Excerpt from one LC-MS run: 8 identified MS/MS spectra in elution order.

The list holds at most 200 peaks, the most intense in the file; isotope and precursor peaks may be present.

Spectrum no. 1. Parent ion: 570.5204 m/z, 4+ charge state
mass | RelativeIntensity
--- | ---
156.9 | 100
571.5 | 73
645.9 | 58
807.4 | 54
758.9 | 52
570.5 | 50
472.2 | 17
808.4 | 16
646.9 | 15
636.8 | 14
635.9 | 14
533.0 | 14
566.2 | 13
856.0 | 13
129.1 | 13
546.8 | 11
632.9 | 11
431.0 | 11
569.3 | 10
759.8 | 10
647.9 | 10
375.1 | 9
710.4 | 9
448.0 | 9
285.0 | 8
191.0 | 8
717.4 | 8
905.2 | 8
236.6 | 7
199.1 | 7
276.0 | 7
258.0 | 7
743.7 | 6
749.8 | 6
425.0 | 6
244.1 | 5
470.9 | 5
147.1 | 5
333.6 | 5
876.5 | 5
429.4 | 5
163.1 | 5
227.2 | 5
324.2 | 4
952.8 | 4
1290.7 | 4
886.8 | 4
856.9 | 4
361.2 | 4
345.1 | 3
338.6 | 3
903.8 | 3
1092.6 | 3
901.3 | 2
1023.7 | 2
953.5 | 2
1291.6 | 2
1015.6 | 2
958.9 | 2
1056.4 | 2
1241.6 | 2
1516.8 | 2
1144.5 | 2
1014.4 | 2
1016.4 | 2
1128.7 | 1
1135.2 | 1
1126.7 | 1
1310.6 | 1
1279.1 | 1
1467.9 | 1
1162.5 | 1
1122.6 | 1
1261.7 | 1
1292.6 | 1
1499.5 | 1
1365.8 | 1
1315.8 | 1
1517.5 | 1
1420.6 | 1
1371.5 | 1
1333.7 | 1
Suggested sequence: SCSPPPPPPEPTSEGRDSGKEK
Estimated probability: 0.99
Modifications: none
Mass error: -0.5 ppm
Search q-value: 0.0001
Protein's organism: Mus musculus
Residues whose order the peaks leave open: S1-C2, S3-P4, P11-T12, S13-E14, G15-K20
Annotated peaks: 147.1: y1 | 276.0: y2 | 876.5: y8 | 1092.6: y10 | 546.8: y10 2+ | 1290.7: y12 | 645.9: y12 2+ | 710.4: y13 2+ | 758.9: y14 2+ | 807.4: y15 2+ | 856.0: y16 2+ | 952.8: y18 2+ | 635.9: y18 3+ | 191.0: b2 | 375.1: b4 | 472.2: b5 | 129.1: y1-H2O | 636.8: y12-H2O 2+ | 749.8: y14-H2O 2+ | 163.1: a2 | 431.0: y12 3+ or b9 2+ | 533.0: y15-H2O 3+ or y15-NH3 3+ | 566.2: precursor-H2O 4+ | 1291.6: y12 iso1

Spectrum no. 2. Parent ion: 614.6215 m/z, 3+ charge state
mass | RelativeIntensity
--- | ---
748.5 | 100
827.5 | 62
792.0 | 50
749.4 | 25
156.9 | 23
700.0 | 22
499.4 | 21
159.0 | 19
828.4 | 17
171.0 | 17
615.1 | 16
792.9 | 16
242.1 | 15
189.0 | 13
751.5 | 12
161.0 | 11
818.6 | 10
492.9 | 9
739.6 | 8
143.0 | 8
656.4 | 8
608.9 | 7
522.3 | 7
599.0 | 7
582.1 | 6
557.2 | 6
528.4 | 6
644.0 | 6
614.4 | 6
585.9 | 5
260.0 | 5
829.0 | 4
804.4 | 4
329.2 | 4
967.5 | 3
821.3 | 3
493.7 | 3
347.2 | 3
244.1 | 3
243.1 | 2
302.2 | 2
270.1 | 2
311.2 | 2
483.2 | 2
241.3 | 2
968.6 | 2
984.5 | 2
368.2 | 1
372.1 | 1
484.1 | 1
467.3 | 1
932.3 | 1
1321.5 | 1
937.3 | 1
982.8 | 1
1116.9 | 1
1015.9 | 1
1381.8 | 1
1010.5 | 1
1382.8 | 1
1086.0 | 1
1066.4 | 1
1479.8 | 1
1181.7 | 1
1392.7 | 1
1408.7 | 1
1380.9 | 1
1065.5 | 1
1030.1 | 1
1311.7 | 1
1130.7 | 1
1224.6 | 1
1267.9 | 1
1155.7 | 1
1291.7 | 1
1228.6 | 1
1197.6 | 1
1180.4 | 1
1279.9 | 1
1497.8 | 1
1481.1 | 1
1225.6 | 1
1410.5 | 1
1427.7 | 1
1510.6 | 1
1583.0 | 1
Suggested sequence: STASPSNNVYSGGSMARR
Estimated probability: 0.90
Modifications: none
Mass error: -3.2 ppm
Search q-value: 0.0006
Protein's organism: Mus musculus
Residues whose order the peaks leave open: N7-V9, S11-R18
Annotated peaks: 821.3: y8 | 492.9: y9 2+ | 656.4: y12 2+ | 700.0: y13 2+ | 748.5: y14 2+ | 499.4: y14 3+ | 792.0: y15 2+ | 528.4: y15 3+ | 827.5: y16 2+ | 585.9: y17 3+ | 189.0: b2 | 260.0: b3 | 347.2: b4 | 804.4: y8-NH3 | 967.5: y9-NH3 | 739.6: y14-H2O 2+ | 818.6: y16-H2O 2+ | 171.0: b2-H2O | 242.1: b3-H2O | 161.0: a2 | 608.9: precursor-H2O 3+ | 968.6: y9-NH3 iso1

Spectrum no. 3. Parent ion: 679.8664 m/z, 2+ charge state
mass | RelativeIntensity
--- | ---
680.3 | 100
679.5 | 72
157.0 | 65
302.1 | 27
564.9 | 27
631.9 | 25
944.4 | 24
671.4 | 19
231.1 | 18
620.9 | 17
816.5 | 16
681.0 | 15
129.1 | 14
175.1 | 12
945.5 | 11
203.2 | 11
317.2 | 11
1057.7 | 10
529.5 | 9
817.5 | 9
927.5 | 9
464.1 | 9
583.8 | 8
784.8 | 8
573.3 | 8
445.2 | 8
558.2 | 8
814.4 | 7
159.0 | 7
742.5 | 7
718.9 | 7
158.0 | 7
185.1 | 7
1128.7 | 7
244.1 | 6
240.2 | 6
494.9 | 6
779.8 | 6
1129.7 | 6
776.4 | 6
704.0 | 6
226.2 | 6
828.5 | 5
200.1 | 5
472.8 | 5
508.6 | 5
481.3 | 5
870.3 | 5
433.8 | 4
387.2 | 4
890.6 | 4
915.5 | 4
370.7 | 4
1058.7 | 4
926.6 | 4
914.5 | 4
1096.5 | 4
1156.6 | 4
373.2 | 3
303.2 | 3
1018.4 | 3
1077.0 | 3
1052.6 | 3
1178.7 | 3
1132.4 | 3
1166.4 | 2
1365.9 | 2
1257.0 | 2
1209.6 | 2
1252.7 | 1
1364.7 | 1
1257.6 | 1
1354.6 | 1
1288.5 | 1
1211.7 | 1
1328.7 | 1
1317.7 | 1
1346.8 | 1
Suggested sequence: TEALQEELKAAR
Estimated probability: 0.99
Modifications: none
Mass error: -1.4 ppm
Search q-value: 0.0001
Protein's organism: Mus musculus
Residues whose order the peaks leave open: T1-E2, E6-L8
Annotated peaks: 175.1: y1 | 317.2: y3 | 445.2: y4 | 816.5: y7 | 944.4: y8 | 472.8: y8 2+ | 1057.7: y9 | 529.5: y9 2+ | 1128.7: y10 | 564.9: y10 2+ | 231.1: b2 | 302.1: b3 | 914.5: b8 | 157.0: y1-H2O | 926.6: y8-H2O | 927.5: y8-NH3 | 1096.5: b10-NH3 | 203.2: a2 | 387.2: a4 | 1156.6: a11 | 817.5: y7 iso1 | 945.5: y8 iso1 | 1058.7: y9 iso1 | 1129.7: y10 iso1

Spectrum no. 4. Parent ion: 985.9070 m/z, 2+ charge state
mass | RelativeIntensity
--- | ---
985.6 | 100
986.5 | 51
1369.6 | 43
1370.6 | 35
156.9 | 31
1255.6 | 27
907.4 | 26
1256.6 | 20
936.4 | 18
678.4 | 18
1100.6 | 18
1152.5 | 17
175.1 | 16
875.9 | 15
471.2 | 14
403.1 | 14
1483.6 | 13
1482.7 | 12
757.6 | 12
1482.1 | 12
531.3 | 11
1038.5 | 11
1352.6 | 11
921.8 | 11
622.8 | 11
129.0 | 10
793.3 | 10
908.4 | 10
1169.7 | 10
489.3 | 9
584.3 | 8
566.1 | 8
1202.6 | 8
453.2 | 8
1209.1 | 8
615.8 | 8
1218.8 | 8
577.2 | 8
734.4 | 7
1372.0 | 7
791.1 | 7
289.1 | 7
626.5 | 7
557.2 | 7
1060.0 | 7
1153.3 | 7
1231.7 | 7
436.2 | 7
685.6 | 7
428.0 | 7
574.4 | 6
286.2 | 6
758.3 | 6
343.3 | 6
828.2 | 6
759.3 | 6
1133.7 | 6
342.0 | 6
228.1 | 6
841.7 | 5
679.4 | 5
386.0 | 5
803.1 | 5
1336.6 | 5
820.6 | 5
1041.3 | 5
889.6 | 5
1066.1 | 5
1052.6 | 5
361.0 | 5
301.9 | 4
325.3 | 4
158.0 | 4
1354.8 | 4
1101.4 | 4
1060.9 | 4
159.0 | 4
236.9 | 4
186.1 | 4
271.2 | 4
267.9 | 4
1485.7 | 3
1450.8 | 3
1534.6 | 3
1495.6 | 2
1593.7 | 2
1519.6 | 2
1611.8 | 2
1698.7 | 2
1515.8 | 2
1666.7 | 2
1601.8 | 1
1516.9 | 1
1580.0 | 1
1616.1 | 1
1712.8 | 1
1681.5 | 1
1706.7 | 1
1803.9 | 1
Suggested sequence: GAGSSEINCNMNDFQNNR
Estimated probability: 0.99
Modifications: none
Mass error: -0.6 ppm
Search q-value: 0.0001
Protein's organism: Mus musculus
Residues whose order the peaks leave open: G1-A2
Annotated peaks: 175.1: y1 | 289.1: y2 | 403.1: y3 | 531.3: y4 | 678.4: y5 | 793.3: y6 | 907.4: y7 | 1038.5: y8 | 1152.5: y9 | 1255.6: y10 | 1369.6: y11 | 685.6: y11 2+ | 1482.7: y12 | 1611.8: y13 | 1698.7: y14 | 129.0: b2 | 186.1: b3 | 489.3: b6 | 271.2: y2-H2O | 1352.6: y11-NH3 | 1593.7: y13-H2O | 471.2: b6-H2O | 584.3: b7-H2O | 574.4: a7 | 679.4: y5 iso1 | 908.4: y7 iso1 | 1256.6: y10 iso1 | 1370.6: y11 iso1 | 1483.6: y12 iso1

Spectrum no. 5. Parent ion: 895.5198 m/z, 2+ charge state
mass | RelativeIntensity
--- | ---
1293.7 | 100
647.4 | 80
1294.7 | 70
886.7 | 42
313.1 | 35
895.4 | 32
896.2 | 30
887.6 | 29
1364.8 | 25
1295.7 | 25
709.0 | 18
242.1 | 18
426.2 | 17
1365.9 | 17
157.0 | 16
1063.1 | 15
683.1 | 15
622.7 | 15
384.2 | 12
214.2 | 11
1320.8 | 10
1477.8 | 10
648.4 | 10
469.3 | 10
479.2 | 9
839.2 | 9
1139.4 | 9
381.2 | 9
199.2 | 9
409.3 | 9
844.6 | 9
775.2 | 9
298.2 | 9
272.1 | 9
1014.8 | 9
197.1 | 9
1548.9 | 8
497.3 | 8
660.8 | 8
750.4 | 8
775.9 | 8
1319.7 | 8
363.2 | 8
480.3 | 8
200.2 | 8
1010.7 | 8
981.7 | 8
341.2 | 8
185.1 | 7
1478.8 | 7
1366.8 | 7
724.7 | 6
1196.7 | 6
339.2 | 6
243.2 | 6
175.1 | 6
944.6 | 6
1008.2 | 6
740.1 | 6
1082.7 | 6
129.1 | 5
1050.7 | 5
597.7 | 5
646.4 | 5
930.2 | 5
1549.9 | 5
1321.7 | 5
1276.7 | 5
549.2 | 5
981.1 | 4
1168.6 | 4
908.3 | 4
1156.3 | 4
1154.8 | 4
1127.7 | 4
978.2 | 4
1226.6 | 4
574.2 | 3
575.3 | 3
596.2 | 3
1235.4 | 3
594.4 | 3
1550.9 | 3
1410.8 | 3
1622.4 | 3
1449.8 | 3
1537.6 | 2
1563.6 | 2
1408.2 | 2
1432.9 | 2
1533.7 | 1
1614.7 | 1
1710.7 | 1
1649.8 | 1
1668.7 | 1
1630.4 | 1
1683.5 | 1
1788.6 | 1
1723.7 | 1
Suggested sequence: QLALAPGGTHVVALVSTR
Estimated probability: 0.99
Modifications: none
Mass error: +2.3 ppm
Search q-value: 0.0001
Protein's organism: Mus musculus
Residues whose order the peaks leave open: Q1-L2, T9-H10, L14-V15, S16-T17
Annotated peaks: 175.1: y1 | 363.2: y3 | 575.3: y5 | 646.4: y6 | 844.6: y8 | 1082.7: y10 | 1196.7: y12 | 1293.7: y13 | 647.4: y13 2+ | 1364.8: y14 | 683.1: y14 2+ | 1477.8: y15 | 1548.9: y16 | 775.2: y16 2+ | 242.1: b2 | 313.1: b3 | 426.2: b4 | 497.3: b5 | 594.4: b6 | 157.0: y1-H2O | 1276.7: y13-NH3 | 409.3: b4-NH3 | 479.2: b5-H2O | 1410.8: b15-NH3 | 214.2: a2 | 469.3: a5 | 886.7: precursor-H2O 2+ | 1294.7: y13 iso1 | 1365.9: y14 iso1 | 1478.8: y15 iso1 | 1549.9: y16 iso1

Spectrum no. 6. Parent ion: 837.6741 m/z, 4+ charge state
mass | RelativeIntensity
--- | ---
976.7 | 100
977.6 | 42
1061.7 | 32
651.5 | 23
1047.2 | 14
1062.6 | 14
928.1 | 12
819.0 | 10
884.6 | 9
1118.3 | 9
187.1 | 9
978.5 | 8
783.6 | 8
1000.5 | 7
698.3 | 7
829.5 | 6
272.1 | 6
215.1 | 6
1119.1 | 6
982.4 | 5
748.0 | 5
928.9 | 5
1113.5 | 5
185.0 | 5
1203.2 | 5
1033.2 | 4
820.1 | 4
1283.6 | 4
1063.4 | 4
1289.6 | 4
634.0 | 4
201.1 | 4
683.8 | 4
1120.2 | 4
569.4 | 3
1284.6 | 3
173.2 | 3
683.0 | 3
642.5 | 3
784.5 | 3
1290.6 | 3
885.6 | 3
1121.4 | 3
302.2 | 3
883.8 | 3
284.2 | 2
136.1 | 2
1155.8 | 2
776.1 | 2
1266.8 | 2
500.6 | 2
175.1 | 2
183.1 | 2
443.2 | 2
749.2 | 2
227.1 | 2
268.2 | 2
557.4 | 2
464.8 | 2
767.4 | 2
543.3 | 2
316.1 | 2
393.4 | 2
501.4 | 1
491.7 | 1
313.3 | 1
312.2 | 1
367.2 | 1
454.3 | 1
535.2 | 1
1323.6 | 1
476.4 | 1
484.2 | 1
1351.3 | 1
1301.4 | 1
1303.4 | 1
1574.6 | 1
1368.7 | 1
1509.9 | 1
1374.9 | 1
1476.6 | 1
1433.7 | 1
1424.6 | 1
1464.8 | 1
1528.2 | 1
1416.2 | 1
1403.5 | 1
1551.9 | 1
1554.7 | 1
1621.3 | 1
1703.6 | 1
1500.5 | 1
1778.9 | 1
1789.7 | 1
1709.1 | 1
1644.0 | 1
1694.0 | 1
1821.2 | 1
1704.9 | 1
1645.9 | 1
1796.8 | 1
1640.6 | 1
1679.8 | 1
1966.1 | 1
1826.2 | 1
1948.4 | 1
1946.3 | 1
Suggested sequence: TLSPSEEAQGLLGLPSMAAEVEAPRDHLAAMR
Estimated probability: 0.99
Modifications: none
Mass error: +0.7 ppm
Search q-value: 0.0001
Protein's organism: Mus musculus
Residues whose order the peaks leave open: T1-L2, P4-Q9, E20-V21, A23-D26, H27-M31
Annotated peaks: 175.1: y1 | 698.3: y6 | 569.4: y10 2+ | 634.0: y11 2+ | 748.0: y13 2+ | 819.0: y15 2+ | 884.6: y16 2+ | 928.1: y17 2+ | 976.7: y18 2+ | 651.5: y18 3+ | 1061.7: y20 2+ | 1118.3: y21 2+ | 1203.2: y23 2+ | 215.1: b2 | 302.2: b3 | 1000.5: b10 | 1113.5: b11 | 1283.6: b13 | 284.2: b3-H2O | 982.4: b10-H2O | 187.1: a2 | 783.6: y14 2+ or y22 3+ | 1284.6: b13 iso1

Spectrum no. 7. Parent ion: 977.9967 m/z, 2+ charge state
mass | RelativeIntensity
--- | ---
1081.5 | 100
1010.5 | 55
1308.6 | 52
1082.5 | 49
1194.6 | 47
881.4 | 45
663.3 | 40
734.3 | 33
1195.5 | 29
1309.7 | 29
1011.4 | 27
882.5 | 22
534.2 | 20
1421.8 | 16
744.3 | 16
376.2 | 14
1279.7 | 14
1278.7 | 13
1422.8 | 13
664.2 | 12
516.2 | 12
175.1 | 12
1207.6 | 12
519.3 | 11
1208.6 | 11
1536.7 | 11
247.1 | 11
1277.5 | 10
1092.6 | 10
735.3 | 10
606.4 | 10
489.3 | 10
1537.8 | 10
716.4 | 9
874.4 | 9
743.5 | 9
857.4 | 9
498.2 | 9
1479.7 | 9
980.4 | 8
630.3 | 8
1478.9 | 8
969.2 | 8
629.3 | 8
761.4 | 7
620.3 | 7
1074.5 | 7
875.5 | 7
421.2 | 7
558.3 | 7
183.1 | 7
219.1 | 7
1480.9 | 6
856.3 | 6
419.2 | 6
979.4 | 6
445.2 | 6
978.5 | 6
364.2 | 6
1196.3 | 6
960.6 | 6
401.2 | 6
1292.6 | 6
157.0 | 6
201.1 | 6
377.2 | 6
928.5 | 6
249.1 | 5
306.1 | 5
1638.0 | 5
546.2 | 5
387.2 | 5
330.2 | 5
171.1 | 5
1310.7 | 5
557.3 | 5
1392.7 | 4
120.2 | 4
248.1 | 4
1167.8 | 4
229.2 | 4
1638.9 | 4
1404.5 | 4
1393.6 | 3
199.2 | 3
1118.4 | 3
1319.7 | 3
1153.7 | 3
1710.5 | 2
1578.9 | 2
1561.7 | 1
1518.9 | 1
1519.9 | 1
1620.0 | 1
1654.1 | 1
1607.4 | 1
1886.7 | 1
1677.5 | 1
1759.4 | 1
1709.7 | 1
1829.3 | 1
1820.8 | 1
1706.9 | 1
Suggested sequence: LGFTDLNLAEFAGSGSTVR
Estimated probability: 0.99
Modifications: none
Mass error: -0.4 ppm
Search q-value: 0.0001
Protein's organism: Mus musculus
Residues whose order the peaks leave open: L1-G2, F3-T4, G15-V18
Annotated peaks: 175.1: y1 | 519.3: y5 | 606.4: y6 | 663.3: y7 | 734.3: y8 | 881.4: y9 | 1010.5: y10 | 1081.5: y11 | 1194.6: y12 | 1308.6: y13 | 1421.8: y14 | 1536.7: y15 | 171.1: b2 | 419.2: b4 | 534.2: b5 | 761.4: b7 | 874.4: b8 | 1074.5: b10 | 1292.6: b12 | 157.0: y1-H2O | 445.2: y4-NH3 | 716.4: y8-H2O | 401.2: b4-H2O | 516.2: b5-H2O | 629.3: b6-H2O | 630.3: b6-NH3 | 743.5: b7-H2O | 744.3: b7-NH3 | 857.4: b8-NH3 | 928.5: b9-NH3 | 120.2: Imm-F | 664.2: y7 iso1 | 735.3: y8 iso1 | 882.5: y9 iso1 | 1011.4: y10 iso1 | 1082.5: y11 iso1 | 1195.5: y12 iso1 | 1309.7: y13 iso1 | 1422.8: y14 iso1 | 1537.8: y15 iso1

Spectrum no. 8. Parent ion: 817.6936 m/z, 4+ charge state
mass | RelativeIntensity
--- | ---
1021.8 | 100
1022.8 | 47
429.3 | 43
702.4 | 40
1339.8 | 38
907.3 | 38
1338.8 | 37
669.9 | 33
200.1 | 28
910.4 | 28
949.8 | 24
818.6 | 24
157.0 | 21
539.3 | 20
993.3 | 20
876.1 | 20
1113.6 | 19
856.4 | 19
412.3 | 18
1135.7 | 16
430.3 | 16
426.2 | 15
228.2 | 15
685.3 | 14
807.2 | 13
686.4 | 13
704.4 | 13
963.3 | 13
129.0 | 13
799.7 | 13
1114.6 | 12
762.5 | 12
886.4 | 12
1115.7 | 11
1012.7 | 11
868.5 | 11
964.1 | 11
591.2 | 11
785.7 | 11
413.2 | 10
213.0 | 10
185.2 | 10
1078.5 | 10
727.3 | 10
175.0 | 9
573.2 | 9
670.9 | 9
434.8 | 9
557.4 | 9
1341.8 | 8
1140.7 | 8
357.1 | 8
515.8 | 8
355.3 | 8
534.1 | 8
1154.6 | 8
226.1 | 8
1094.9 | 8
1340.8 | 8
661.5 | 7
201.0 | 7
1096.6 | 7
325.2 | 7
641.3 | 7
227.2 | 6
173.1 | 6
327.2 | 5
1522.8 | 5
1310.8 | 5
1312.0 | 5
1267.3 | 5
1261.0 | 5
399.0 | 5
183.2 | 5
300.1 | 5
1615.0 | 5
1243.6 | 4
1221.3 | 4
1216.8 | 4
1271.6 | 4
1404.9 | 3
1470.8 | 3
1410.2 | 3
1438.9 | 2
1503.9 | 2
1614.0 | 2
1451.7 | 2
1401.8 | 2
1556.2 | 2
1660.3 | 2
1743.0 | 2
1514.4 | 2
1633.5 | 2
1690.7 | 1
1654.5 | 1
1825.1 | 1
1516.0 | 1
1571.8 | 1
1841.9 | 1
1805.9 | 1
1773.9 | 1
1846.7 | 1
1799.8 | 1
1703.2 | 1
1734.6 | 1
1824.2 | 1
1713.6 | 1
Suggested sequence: NPDVLYPSLNIGSFDLAIPEKIDDLVPKGK
Estimated probability: 0.99
Modifications: none
Mass error: +0.4 ppm
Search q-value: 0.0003
Protein's organism: Mus musculus
Residues whose order the peaks leave open: N1-D3, P7-S8, L9-N10, D15-L16, A17-I18, P19-D24, L25-V26, P27-K30
Annotated peaks: 429.3: y4 | 641.3: y6 | 1338.8: y12 | 669.9: y12 2+ | 1522.8: y14 | 876.1: y16 2+ | 949.8: y17 2+ | 993.3: y18 2+ | 1021.8: y19 2+ | 856.4: y24 3+ | 327.2: b3 | 426.2: b4 | 539.3: b5 | 702.4: b6 | 886.4: b8 | 1113.6: b10 | 129.0: y1-H2O | 412.3: y4-NH3 | 1012.7: y19-H2O 2+ | 685.3: b6-NH3 | 868.5: b8-H2O | 1096.6: b10-NH3 | 1078.5: b20 2+ or y20 2+ | 430.3: y4 iso1 | 1114.6: b10 iso1 | 1339.8: y12 iso1

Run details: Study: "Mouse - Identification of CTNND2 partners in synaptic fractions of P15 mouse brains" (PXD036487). Taxonomy: Mus musculus. The study seeks binding partners of the synaptic protein CTNND2 (delta-catenin) in developing synapses. Synaptic membrane fractions from postnatal day 15 mouse brains were immunoprecipitated with an anti-CTNND2 antibody or control rabbit IgG, and the bound proteins were identified by LC-MS/MS. Brain subcellular fractionation gave CHAPS-solubilised synaptic membranes; co-IP used anti-CTNND2 or IgG cross-linked to protein G magnetic beads; on-bead trypsin/LysC digestion; C18 StageTip desalting; LC-MS/MS on an Orbitrap Fusion. Proteins were subjected to digestion with trypsin. Data were collected with HCD fragmentation on Orbitrap Fusion. Fragments were measured at unit resolution, so match them within 0.5 m/z.